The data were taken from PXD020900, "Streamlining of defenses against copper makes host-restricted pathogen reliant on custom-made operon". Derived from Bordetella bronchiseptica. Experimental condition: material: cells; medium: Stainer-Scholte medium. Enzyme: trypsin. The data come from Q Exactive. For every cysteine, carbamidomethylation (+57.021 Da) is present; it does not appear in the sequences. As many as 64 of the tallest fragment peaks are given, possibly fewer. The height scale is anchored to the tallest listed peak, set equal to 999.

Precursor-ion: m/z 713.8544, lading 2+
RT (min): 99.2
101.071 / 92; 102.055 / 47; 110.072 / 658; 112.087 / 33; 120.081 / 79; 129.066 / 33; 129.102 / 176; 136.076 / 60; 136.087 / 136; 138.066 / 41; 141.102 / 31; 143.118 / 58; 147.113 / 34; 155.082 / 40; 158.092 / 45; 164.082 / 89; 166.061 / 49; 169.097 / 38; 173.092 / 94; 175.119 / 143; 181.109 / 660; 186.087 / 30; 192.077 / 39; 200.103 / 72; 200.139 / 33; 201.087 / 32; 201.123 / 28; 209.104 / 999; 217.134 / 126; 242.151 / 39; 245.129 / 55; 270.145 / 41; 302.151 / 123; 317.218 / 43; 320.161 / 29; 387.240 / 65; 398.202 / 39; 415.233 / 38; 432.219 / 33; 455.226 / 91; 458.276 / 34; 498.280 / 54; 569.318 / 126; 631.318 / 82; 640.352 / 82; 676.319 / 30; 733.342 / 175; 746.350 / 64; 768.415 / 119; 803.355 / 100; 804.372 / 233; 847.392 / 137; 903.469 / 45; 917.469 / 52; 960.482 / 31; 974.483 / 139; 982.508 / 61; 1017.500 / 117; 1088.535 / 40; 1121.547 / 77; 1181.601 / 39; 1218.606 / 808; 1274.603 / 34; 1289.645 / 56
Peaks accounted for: 175.119 is y1 +R, 676.319 is y8, 733.342 is y9 +G, 804.372 is y10 +A, 917.469 is y11 +L, 974.483 is y12 +G, 1121.547 is y13 +F, 1218.606 is y14 +P, 1289.645 is y15 +A, 209.104 is b2 +HA, 158.092 is y1-NH3, 181.109 is a2, 101.071 is internal-AG-CO, 129.066 is internal-AG, 141.102 is internal-AP-CO, 169.097 is internal-AP, 186.087 is internal-AGG, 200.103 is internal-AGA, 217.134 is internal-PF-CO, 242.151 is internal-GLA, 245.129 is internal-PF, 302.151 is internal-PFG, 415.233 is internal-PFGL, 110.072 is immonium H, 112.087 is immonium R-NH3, 120.081 is immonium F
Sequence: HAPFGLAGGGAGAMGR
Conf.: firm, 99%
Modifications: none
Chemical formula: C61H95N21O17S
Error: +0.5 ppm
Explained intensity: 66%
Bonds covered: 9 of 15
Protein match: Hydantoinase B/oxoprolinase (L490_2794, A0ABR4RJK1)
Protein's organism: Bordetella bronchiseptica
Precursor neutral mass: 1425.694 Da
Stretches of unproven order: G9-G15
Apparently also in the isolation window: RAQAAAAQVDAAGITDAEQAGR, charge 3, m/z 714.36; its peaks: 498.280 is b5, 569.318 is b6, 631.318 is y6, 640.352 is b7, 768.415 is b8, 847.392 is y8, 982.508 is b10, 1017.500 is y10, 1088.535 is y11, 1181.601 is b13, 1274.603 is y13